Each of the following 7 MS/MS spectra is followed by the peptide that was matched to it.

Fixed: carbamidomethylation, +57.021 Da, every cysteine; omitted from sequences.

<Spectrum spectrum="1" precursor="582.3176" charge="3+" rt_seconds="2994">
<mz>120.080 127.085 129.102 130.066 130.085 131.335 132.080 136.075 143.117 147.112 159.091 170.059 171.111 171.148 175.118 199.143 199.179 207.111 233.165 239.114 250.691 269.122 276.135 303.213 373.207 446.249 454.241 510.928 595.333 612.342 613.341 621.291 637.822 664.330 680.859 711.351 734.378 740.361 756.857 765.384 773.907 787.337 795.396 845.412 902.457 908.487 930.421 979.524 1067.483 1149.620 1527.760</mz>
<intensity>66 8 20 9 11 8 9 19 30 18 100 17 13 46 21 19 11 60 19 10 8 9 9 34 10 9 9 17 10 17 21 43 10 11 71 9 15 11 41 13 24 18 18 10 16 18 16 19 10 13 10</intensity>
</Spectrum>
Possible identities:
  VVWPNGLALDYVDKR	very high, 99%
Explained peaks: 136.075 Y immonium, 159.091 W immonium, 171.148 a2, 175.118 y1, 199.143 b2, 269.122 int(PNG), 303.213 y2, 454.241 y12+++, 680.859 y12++, 765.384 y13-NH3++, 773.907 y13++, 795.396 y6, 908.487 y7, 979.524 y8, 1149.620 y10

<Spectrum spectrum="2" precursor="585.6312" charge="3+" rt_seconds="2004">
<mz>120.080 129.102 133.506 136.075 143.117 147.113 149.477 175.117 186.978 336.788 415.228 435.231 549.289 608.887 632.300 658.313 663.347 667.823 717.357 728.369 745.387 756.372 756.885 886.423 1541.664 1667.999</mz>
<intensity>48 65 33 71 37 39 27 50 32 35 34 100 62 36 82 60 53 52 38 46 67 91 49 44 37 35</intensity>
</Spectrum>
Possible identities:
  SRADVELDREYVFR	very high, 99%
Explained peaks: 120.080 F immonium, 136.075 Y immonium, 175.117 y1, 435.231 y6++, 549.289 y8++, 658.313 b6, 663.347 y10++, 667.823 b11++, 717.357 b12++, 756.372 y12++, 886.423 b8

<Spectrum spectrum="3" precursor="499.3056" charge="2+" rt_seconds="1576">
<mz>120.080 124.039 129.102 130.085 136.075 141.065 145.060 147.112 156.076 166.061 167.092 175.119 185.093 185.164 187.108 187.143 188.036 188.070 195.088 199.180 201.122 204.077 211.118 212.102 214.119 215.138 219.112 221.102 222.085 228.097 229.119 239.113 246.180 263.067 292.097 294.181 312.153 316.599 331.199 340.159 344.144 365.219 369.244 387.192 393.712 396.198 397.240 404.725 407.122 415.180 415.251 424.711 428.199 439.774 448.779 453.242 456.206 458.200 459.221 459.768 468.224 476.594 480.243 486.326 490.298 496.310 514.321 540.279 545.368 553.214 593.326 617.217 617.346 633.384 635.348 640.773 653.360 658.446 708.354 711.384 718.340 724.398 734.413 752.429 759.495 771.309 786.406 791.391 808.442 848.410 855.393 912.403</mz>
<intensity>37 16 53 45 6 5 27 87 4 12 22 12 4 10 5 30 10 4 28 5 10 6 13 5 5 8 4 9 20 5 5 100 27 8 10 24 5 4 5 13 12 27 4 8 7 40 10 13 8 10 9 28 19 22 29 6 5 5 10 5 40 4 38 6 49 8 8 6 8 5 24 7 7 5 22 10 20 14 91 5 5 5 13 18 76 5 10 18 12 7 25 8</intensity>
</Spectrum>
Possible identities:
  THTLSLVVK	very high, 99%
Explained peaks: 129.102 y1-H2O, 130.085 y1-NH3, 147.112 y1, 211.118 a2, 221.102 b2-H2O, 239.113 b2, 246.180 y2, 340.159 b3, 415.251 int(TLSL), 439.774 y8-H2O++, 448.779 y8++, 453.242 b4, 490.298 precursor-H2O++, 540.279 b5, 545.368 y5, 635.348 b6-H2O, 653.360 b6, 658.446 y6, 734.413 b7-H2O, 752.429 b7, 759.495 y7

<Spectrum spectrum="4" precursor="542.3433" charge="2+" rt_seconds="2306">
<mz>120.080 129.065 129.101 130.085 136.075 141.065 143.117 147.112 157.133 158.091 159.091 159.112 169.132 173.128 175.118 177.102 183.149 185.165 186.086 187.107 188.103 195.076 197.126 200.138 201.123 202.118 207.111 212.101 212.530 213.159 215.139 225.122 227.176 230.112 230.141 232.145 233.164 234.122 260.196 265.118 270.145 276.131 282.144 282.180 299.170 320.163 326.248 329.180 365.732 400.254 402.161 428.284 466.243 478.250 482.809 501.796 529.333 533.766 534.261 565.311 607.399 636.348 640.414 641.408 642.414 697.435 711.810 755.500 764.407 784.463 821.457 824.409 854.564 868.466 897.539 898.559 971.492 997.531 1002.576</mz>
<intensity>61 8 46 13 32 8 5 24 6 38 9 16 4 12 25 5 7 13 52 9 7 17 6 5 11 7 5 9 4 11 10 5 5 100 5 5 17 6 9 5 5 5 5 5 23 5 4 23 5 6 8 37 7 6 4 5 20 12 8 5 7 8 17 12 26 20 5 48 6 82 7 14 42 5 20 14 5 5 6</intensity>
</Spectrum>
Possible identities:
  TQVLITPAIK	very high, 99%
Explained peaks: 129.101 y1-H2O, 130.085 y1-NH3, 147.112 y1, 202.118 a2, 212.101 b2-H2O, 230.112 b2, 260.196 y2, 270.145 int(TPA), 282.180 int(PAI), 329.180 b3, 428.284 y4, 482.809 y9-H2O++, 529.333 y5, 642.414 y6, 755.500 y7, 854.564 y8

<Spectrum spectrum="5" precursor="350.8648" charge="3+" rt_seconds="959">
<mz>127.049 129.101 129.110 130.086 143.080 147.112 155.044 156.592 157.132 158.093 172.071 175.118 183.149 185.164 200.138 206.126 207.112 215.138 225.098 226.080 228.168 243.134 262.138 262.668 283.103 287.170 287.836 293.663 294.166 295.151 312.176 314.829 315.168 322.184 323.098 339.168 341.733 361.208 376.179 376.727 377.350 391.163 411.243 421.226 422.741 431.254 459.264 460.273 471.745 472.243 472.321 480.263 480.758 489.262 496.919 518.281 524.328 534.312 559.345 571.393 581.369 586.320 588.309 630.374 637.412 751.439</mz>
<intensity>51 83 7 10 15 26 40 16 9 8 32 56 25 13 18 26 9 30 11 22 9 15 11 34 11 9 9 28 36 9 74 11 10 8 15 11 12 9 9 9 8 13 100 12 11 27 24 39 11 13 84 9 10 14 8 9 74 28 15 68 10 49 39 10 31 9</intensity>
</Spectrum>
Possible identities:
  GNQNILVHR	very high, 99%
Explained peaks: 155.044 b2-NH3, 156.592 y2++, 158.093 y1-NH3, 172.071 b2, 175.118 y1, 206.126 y3++, 262.668 y4++, 283.103 b3-NH3, 294.166 y2-H2O, 295.151 y2-NH3, 312.176 y2, 411.243 y3, 524.328 y4, 637.412 y5

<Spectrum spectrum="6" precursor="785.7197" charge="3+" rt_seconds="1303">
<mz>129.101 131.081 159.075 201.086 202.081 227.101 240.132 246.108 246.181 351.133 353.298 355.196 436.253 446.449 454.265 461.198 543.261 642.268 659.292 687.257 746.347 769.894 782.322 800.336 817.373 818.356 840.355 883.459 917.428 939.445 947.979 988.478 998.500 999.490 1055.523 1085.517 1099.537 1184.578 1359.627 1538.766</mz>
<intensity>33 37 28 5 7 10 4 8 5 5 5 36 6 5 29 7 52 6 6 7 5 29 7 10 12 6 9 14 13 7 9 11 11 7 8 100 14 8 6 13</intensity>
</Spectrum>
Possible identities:
  SASNTENIPEKVPAGNENQEVK	very high, 99%
Explained peaks: 129.101 y1-H2O, 131.081 a2, 159.075 b2, 202.081 int(SN), 227.101 int(PE), 246.108 b3, 246.181 y2, 355.196 int(PEK), 454.265 int(PEKV), 461.198 b5, 543.261 y10++, 687.257 b7-NH3, 769.894 y14++, 800.336 b8-NH3, 817.373 b8, 883.459 y16++, 917.428 y8, 947.979 y17++, 988.478 y9, 998.500 y18++, 1055.523 y19++, 1085.517 y10, 1184.578 y11, 1538.766 y14

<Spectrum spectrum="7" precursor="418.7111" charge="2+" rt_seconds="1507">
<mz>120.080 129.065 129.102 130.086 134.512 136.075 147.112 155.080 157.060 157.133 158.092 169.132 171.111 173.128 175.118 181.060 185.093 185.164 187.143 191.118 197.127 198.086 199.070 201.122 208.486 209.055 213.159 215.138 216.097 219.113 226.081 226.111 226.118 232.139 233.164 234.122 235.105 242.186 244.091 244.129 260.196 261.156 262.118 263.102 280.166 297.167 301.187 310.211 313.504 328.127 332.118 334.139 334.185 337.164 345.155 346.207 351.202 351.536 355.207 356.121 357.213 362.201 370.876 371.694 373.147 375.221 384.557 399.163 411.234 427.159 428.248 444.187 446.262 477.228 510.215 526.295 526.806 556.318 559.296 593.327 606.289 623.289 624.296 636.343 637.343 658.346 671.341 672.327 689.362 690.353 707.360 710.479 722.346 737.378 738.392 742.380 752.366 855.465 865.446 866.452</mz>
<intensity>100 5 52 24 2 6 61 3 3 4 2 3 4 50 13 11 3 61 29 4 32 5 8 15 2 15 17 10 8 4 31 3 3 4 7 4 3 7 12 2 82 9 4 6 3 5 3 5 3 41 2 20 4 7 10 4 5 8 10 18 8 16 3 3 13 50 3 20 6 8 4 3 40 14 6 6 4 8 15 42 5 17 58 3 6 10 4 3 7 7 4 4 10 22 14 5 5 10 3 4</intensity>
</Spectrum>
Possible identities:
  ENFADLK	very high, 99%
Explained peaks: 120.080 F immonium, 129.102 y1-H2O, 130.086 y1-NH3, 147.112 y1, 216.097 a2, 226.081 b2-H2O, 242.186 y2-H2O, 244.091 b2, 260.196 y2, 297.167 y5++, 334.139 int(FAD), 357.213 y3-H2O, 373.147 b3-H2O, 375.221 y3, 428.248 y4-H2O, 444.187 b4-H2O, 446.262 y4, 593.327 y5, 689.362 y6-H2O, 707.360 y6

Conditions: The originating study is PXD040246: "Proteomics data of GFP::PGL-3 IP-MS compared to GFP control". Sample species: Caenorhabditis elegans. Immunoprecipitation-mass spectrometry was used to identify protein components of PGL granules in heat-stressed Caenorhabditis elegans embryos. GFP::PGL-3 was pulled down with GFP-Trap beads from extracts of embryos grown at 26 °C and compared with a GFP-only control pull-down. The proteins were cleaved with trypsin. Run on Orbitrap Exploris 480, fragmented with HCD.